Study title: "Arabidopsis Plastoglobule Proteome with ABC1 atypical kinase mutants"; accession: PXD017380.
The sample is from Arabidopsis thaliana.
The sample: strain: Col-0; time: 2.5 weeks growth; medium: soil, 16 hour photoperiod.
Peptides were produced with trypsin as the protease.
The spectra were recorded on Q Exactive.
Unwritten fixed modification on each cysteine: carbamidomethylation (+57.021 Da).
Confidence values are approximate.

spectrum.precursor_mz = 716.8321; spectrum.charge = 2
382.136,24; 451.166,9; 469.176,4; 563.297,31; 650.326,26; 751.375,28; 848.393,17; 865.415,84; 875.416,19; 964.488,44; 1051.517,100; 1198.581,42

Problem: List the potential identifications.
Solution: M(+15.99)SFSVNTSPFSGR - 99%

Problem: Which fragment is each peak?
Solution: [(451.166, "b4-18"), (469.176, "b4"), (563.297, "y5"), (650.326, "y6"), (751.375, "y7"), (848.393, "y8-17"), (865.415, "y8"), (964.488, "y9"), (1051.517, "y10"), (1198.581, "y11")]

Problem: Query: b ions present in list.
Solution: b4.